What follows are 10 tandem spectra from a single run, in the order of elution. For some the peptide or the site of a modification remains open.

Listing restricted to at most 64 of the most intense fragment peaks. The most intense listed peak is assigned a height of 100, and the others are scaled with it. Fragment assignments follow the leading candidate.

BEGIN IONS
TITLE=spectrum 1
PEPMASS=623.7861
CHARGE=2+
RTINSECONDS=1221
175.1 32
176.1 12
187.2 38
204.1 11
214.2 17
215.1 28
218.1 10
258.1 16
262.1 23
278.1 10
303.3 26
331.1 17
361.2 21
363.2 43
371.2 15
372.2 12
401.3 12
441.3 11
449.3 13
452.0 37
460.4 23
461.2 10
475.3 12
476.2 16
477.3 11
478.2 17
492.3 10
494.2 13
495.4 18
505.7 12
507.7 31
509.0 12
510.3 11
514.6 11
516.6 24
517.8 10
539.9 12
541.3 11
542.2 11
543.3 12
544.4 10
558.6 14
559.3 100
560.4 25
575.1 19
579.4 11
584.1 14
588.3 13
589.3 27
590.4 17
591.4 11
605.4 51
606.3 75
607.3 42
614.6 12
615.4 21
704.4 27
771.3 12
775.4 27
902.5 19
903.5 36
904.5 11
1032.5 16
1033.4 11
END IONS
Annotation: 187.2 a2 | 903.5 y9 | 175.1 y1 | 215.1 b2 | 775.4 y7 | 704.4 y6 | 303.3 y2 | 1032.5 y10 | 475.3 y4 | 401.3 b4 or y3-NH3 | 543.3 b6 | 1033.4 y10 iso1 | 904.5 y9 iso1
Peptide matches:
- DVEGAANN(+0.98)GDKR (confidence 0.60)
- DVEGAAN(+0.98)NGDKR (confidence 0.30)
The site of the modification is ambiguous.

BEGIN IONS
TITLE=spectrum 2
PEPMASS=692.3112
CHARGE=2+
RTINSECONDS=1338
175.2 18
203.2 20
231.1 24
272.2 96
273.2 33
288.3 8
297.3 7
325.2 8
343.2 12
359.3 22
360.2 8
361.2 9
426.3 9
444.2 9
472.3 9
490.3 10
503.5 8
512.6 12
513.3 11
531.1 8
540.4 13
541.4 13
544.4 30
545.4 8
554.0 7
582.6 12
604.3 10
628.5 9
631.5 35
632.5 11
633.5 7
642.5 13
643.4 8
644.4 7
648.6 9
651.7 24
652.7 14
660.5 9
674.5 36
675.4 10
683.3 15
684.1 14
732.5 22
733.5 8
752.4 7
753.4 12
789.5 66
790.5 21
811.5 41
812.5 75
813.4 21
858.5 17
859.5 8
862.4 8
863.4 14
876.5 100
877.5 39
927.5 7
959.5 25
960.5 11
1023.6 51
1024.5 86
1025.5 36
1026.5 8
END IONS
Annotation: 876.5 y9 | 789.5 y8 | 1023.6 y10 | 877.5 y9 iso1 | 631.5 y6 | 544.4 y5 | 359.3 y3 | 732.5 y7 | 790.5 y8 iso1 | 203.2 b2 | 175.2 y1 or a2 | 858.5 y9-H2O | 683.3 parent-H2O^2+ | 753.4 b8 | 512.6 y10^2+ | 343.2 b4-H2O | 632.5 y6 iso1 | 490.3 b5-H2O | 361.2 b4 | 545.4 y5 iso1 | 288.3 y2 | 733.5 y7 iso1 | 554.0 y11-H2O^2+
Peptide matches:
- SN(+0.98)GTM(+15.99)SGTSGQALR (confidence 0.98)
Intensity explained: 41%
Order not fixed by the main ion series: S1-N2, G3-T4, G10-Q11, L13-R14

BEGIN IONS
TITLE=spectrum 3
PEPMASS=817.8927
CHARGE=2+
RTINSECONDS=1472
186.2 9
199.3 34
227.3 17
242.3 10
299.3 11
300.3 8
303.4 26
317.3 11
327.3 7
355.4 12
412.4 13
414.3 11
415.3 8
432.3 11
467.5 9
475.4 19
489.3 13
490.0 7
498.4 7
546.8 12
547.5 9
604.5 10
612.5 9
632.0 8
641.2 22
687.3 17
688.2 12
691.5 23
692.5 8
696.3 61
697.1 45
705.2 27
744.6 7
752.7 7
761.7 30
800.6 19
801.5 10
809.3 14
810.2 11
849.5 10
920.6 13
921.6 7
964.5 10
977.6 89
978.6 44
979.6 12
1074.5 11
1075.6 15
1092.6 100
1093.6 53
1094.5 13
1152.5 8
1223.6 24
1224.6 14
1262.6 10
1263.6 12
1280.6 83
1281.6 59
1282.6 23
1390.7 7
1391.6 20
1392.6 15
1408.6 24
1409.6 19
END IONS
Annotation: 1092.6 y10 | 977.6 y9 | 1280.6 y12 | 1281.6 y12 iso1 | 1093.6 y10 iso1 | 978.6 y9 iso1 | 199.3 a2 | 761.7 y14^2+ | 705.2 y13^2+ | 303.4 y2 | 1408.6 y13 | 1223.6 y11 | 691.5 y6 | 641.2 y12^2+ | 1409.6 y13 iso1 | 475.4 y4 | 227.3 b2 | 1075.6 y10-NH3 | 1224.6 y11 iso1 | 920.6 y8 | 489.3 y9^2+ | 412.4 b4 | 355.4 b3 | 546.8 y10^2+ | 1074.5 y10-H2O | 604.5 y5 | 1262.6 y12-H2O | 612.5 y11^2+ | 692.5 y6 iso1 | 632.0 y12-H2O^2+ | 921.6 y8 iso1 | 1390.7 y13-H2O | 752.7 y14-H2O^2+ | 327.3 a3
Peptide matches:
- ILQGMN(+0.98)GTQSEGDRK (confidence 0.98)
Intensity explained: 67%
Order not fixed by the main ion series: T8-Q9, G12-D13, R14-K15

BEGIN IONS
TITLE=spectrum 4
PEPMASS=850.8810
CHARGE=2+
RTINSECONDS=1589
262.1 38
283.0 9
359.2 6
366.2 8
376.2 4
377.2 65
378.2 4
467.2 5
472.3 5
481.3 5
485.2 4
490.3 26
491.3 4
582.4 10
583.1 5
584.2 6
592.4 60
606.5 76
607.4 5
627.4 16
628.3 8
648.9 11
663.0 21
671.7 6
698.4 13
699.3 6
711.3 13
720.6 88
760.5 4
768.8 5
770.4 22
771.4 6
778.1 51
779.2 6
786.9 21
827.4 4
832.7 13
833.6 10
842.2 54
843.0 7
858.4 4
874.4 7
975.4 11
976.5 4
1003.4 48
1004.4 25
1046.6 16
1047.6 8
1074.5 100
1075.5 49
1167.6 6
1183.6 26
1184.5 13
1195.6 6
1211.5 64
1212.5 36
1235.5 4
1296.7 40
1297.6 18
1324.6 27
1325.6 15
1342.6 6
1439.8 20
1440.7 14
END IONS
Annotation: 1074.5 b8 | 720.6 b11^2+ | 606.5 b9^2+ | 377.2 y3 | 1211.5 b9 | 842.2 parent-H2O^2+ | 778.1 b12^2+ | 1075.5 b8 iso1 | 1003.4 b7 | 262.1 y2 | 1212.5 b9 iso1 | 1324.6 b10 | 490.3 y4 | 1183.6 a9 | 1004.4 b7 iso1 | 663.0 b10^2+ | 1439.8 b11 | 627.4 y5 | 1325.6 b10 iso1 | 1440.7 b11 iso1 | 698.4 y6 | 711.3 b5 | 582.4 b4 | 283.0 a2 | 628.3 y5 iso1 | 874.4 b6 | 699.3 y6 iso1 | 359.2 y3-H2O | 467.2 b3 | 472.3 y4-H2O | 491.3 y4 iso1 | 760.5 y12-H2O^2+ | 378.2 y3 iso1 | 827.4 y7
Peptide matches:
- YFRDEYEAHIN(+0.98)DK (confidence 0.99)
Intensity explained: 74%
Order not fixed by the main ion series: Y1-R3

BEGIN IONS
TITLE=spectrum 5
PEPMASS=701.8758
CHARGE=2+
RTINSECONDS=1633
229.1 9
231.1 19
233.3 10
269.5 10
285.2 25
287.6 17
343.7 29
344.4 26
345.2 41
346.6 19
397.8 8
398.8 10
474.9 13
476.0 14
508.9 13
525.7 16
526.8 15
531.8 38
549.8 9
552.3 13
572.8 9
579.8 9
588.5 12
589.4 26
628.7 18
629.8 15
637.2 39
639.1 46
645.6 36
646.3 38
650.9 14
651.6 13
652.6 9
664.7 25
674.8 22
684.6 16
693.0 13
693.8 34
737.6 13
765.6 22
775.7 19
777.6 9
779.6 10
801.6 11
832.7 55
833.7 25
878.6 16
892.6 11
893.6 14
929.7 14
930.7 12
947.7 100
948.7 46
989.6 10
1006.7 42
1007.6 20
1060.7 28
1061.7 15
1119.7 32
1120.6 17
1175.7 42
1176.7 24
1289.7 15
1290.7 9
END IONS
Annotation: 947.7 y8 | 832.7 y7 | 948.7 y8 iso1 | 1006.7 b9 | 1175.7 y10 | 645.6 y11^2+ | 1119.7 b10 | 1060.7 y9 | 833.7 y7 iso1 | 1176.7 y10 iso1 | 765.6 b7 | 1007.6 b9 iso1 | 775.7 y6 | 1120.6 b10 iso1 | 525.7 y4 | 878.6 b8 | 1061.7 y9 iso1 | 1289.7 y11 | 693.0 parent-H2O^2+ | 588.5 y10^2+ | 989.6 b9-NH3 | 1290.7 y11 iso1
Peptide matches:
- INDLN(+0.98)GHLQIHK (confidence 0.95)
Intensity explained: 44%
Order not fixed by the main ion series: H11-K12

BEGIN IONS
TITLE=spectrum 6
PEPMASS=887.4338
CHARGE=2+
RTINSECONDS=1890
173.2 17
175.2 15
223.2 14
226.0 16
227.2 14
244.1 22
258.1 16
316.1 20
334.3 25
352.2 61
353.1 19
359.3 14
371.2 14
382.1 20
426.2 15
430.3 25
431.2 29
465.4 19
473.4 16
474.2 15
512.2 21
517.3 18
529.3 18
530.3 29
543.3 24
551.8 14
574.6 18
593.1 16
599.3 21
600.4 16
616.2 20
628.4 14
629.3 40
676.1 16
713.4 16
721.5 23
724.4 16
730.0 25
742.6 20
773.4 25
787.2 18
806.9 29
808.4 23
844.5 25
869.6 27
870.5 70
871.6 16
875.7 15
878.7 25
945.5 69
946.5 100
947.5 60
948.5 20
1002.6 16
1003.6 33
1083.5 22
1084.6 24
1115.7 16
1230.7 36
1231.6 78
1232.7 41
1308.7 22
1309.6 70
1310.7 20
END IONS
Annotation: 1231.6 y11 | 1232.7 y11 iso1 | 1003.6 y9 | 730.0 y13^2+ | 878.7 parent-H2O^2+ | 430.3 b4 | 543.3 b5 | 316.1 b3 | 517.3 y5 | 175.2 y1 | 875.7 y8
Peptide matches:
- SVENIDIQNEN(+0.98)LSAAR (confidence 0.30)
- SVENIDIQN(+0.98)ENLSAAR (confidence 0.15)
- another sequence or form (confidence 0.55)
The site of the modification is ambiguous.

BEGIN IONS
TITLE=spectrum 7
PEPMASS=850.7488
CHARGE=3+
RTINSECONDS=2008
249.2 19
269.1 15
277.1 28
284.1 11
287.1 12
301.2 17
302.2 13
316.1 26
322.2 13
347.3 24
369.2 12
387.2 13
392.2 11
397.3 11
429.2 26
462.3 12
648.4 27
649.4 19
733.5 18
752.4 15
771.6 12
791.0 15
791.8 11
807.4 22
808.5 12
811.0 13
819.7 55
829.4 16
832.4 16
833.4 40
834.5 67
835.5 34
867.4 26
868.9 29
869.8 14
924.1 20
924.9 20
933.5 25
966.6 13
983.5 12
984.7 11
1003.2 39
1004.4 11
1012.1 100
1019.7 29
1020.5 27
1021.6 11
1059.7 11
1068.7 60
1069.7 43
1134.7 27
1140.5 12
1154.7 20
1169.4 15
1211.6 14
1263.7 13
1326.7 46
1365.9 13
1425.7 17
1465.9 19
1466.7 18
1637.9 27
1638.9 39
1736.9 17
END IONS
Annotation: 1012.1 y19^2+ | 834.5 y7 | 1068.7 y20^2+ | 819.7 y15^2+ | 1003.2 y19-H2O^2+ | 835.5 y7 iso1 | 1019.7 y9 | 868.9 y16^2+ | 648.4 y6 | 1134.7 y10 | 1637.9 y15 | 347.3 y3 | 924.1 y17-H2O^2+ | 1465.9 y13 | 733.5 y13^2+ | 1466.7 y13 iso1 | 1736.9 y16 | 791.0 y14^2+ | 1263.7 y11 | 983.5 y18^2+ | 462.3 y4 | 1059.7 y20-H2O^2+ | 397.3 b4-H2O
Peptide matches:
- VN(+0.98)SILGTQVGDTTEDGKWSVDATR (confidence 0.85)
- VNSILGTQ(+0.98)VGDTTEDGKWSVDATR (confidence 0.10)
The site of the modification is ambiguous.
Intensity explained: 47%
Order not fixed by the main ion series: V1-I4, T7-Q8, G16-K17, S19-V20, A22-R24

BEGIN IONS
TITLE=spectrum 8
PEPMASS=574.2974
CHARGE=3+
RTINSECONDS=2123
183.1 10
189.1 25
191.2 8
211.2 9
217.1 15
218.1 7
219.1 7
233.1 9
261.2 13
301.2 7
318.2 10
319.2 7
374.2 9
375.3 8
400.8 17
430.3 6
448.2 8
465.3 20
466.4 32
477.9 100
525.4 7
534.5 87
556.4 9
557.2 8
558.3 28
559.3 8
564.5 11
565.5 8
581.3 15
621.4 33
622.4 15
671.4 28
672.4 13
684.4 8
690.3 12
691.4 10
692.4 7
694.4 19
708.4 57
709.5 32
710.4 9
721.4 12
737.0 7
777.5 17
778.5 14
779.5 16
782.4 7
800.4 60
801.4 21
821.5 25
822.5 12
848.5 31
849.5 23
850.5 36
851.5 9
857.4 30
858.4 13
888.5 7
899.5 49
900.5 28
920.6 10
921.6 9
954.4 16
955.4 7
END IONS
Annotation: 800.4 b7 | 899.5 b8 | 466.4 y4 | 671.4 b6 | 558.3 b5 | 900.5 b8 iso1 | 801.4 b7 iso1 | 400.8 b7^2+ | 622.4 y6 | 672.4 b6 iso1 | 559.3 b5 iso1 | 448.2 y4-H2O | 301.2 y3-H2O | 782.4 b7-H2O | 430.3 b4
Peptide matches:
- KEGDQIEVLSGVFN(+0.98)GK (confidence 0.75)
- KEGDQIEVLSGVFNGK picked at isotope +1 (confidence 0.10)
- KEGDQ(+0.98)IEVLSGVFNGK (confidence 0.10)

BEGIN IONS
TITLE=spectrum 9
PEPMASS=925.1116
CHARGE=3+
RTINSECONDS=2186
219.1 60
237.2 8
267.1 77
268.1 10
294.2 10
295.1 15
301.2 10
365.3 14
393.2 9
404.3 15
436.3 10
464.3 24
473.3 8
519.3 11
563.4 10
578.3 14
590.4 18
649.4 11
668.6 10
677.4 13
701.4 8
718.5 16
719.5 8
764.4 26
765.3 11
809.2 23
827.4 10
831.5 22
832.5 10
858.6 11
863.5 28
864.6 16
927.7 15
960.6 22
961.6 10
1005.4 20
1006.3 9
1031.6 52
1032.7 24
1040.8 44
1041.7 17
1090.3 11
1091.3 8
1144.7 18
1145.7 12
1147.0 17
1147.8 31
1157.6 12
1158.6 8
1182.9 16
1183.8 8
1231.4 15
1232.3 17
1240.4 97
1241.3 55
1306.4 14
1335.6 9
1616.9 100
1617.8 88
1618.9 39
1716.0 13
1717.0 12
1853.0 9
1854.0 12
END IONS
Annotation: 1616.9 y14 | 1240.4 y23^2+ | 1617.8 y14 iso1 | 267.1 a2 | 1031.6 y9 | 1040.8 y19^2+ | 464.3 b4-NH3 | 1032.7 y9 iso1 | 809.2 y14^2+ | 831.5 y7 | 960.6 y8 | 1005.4 y18^2+ | 1144.7 y10 | 590.4 y5 | 1147.0 y21^2+ | 718.5 y6 | 1182.9 y22^2+ | 295.1 b2 | 1231.4 y23-H2O^2+ | 404.3 y3 | 578.3 b5-NH3 | 677.4 b6-NH3 | 1716.0 y15 | 1717.0 y15 iso1 | 1854.0 y16 iso1 | 1145.7 y10 iso1 | 1157.6 b11 | 519.3 y4 | 858.6 y15^2+ | 1090.3 y20^2+ | 832.5 y7 iso1 | 961.6 y8 iso1 | 827.4 y23^3+ | 393.2 b3-NH3 | 1853.0 y16 | 719.5 y6 iso1 | 701.4 y6-NH3 | 1158.6 b11 iso1
Peptide matches:
- YMN(+0.98)ANVAGVHVPDEMIAELQADKEK (confidence 0.80)
- YMNAN(+0.98)VAGVHVPDEMIAELQADKEK (confidence 0.15)
The site of the modification is ambiguous.

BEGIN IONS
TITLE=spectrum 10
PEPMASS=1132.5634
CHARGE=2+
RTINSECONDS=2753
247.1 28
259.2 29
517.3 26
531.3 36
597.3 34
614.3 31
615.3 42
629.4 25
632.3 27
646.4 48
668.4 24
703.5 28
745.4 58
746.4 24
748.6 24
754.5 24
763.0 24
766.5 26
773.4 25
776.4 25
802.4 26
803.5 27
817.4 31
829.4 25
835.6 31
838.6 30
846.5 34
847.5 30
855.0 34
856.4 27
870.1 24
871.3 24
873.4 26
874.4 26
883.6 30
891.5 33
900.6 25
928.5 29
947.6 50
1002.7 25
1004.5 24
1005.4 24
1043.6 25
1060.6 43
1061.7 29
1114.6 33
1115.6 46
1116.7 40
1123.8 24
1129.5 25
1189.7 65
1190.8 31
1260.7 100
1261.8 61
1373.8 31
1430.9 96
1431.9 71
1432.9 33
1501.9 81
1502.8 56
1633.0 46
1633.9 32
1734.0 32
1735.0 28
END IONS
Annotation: 1260.7 y12 | 1430.9 y14 | 1501.9 y15 | 1431.9 y14 iso1 | 1189.7 y11 | 1261.8 y12 iso1 | 745.4 y7 | 1502.8 y15 iso1 | 947.6 y9 | 646.4 y6 | 1633.0 y16 | 1060.6 y10 | 615.3 b6-NH3 | 531.3 b5 | 846.5 y8 | 891.5 b9 | 1633.9 y16 iso1 | 1734.0 y17 | 1190.8 y11 iso1 | 614.3 b6-H2O | 1373.8 y13 | 817.4 b8-NH3 or y16^2+ | 1061.7 y10 iso1 | 247.1 b2 | 1735.0 y17 iso1 | 632.3 b6 | 874.4 b9-NH3 | 517.3 y5 | 873.4 b9-H2O | 1043.6 y10-NH3 | 629.4 y6-NH3 | 1123.8 parent-H2O^2+ | 1004.5 b10
Peptide matches:
- N(+0.98)MVNATMAGLAELTTVEEVAAK (confidence 0.90)
- NMVN(+0.98)ATMAGLAELTTVEEVAAK (confidence 0.05)
The site of the modification is ambiguous.
Intensity explained: 62%
Order not fixed by the main ion series: N1-M2, V3-A5, E18-K22

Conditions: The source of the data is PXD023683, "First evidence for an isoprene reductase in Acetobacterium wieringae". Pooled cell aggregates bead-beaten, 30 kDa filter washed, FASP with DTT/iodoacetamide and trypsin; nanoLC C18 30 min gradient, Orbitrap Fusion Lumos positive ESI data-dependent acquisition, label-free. Sample details: organism: enrichment culture (Acetobacterium wieringae and Comamonas sp.); material: cells; medium: H2/bicarbonate minimal medium; treatment: no isoprene; time: 10 days. The protease here was trypsin. Mass spectrometer Orbitrap Fusion Lumos, fragmentation HCD. Expect fragment mass errors of up to 0.5 m/z.